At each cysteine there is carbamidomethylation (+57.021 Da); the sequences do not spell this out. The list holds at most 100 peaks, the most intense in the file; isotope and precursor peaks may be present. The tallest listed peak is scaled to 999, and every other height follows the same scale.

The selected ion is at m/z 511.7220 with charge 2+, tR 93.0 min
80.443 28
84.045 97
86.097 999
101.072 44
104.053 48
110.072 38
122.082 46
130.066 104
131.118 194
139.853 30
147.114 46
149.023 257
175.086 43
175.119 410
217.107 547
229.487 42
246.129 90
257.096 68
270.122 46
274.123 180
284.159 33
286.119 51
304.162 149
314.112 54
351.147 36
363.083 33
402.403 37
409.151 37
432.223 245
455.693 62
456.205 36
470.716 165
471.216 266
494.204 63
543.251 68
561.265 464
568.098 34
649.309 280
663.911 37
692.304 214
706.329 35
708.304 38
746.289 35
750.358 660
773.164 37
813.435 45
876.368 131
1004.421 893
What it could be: {"QWM[Oxidation]EQER": "50%", "QW[Oxidation]MEQER": "50%"}
Fragment matches under the best match: 175.119 (y1); 304.162 (y2); 432.223 (y3); 561.265 (y4); 708.304 (y5); 543.251 (y4-H2O); 876.368 (y6-H2O); 101.072 (a1); 84.045 (E-H2O immonium); 104.053 (M immonium)

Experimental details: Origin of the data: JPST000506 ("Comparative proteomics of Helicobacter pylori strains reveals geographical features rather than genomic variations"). The sample: organism: Helicobacter pylori. The protease used was trypsin.